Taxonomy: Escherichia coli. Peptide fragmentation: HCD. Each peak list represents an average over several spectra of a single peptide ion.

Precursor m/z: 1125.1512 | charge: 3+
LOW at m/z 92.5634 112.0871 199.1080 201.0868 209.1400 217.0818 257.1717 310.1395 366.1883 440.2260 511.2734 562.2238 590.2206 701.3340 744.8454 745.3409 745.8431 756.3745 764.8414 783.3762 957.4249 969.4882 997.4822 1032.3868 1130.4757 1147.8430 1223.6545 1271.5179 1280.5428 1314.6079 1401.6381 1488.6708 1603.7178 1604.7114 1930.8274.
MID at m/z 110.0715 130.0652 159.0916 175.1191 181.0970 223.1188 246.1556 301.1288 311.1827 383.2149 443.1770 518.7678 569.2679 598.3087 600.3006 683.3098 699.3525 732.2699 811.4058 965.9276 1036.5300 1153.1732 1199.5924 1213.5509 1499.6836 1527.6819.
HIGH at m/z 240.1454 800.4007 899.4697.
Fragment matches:
800.40  y7
899.47  y8
110.07  immonium H
1036.53  y9
181.10  internal PT-H2O
699.35  y6
175.12  y1
1199.59  y10
965.93  y17 2+
598.31  y5
301.13  internal YH
443.18  internal PTED
159.09  immonium W
383.21  y3
600.30  y10 2+
246.16  y2
518.77  y9 2+
511.27  y4
1401.64  y12
701.33  y12 2+
783.38  y7-NH3
1314.61  y11
1604.71  y28-H2O 2+
1488.67  y13
745.84  y13 2+ 13C2
199.11  internal PT
957.42  y17-NH3 2+
201.09  internal AE
112.09  immonium R-NH3
366.19  y3-NH3
745.34  y13 2+ 13C
1603.72  y14
744.85  y13 2+
217.08  internal TD
Call: M(+15.99)AEENK(+8.01)WTDNAEPTEDSSDYHVTTSQHAR
Probability: 70%
Also possible: MAEENK(+8.01)W(+15.99)TDNAEPTEDSSDYHVTTSQHAR (25%)
The peaks do not settle the modification site.
Species: Escherichia coli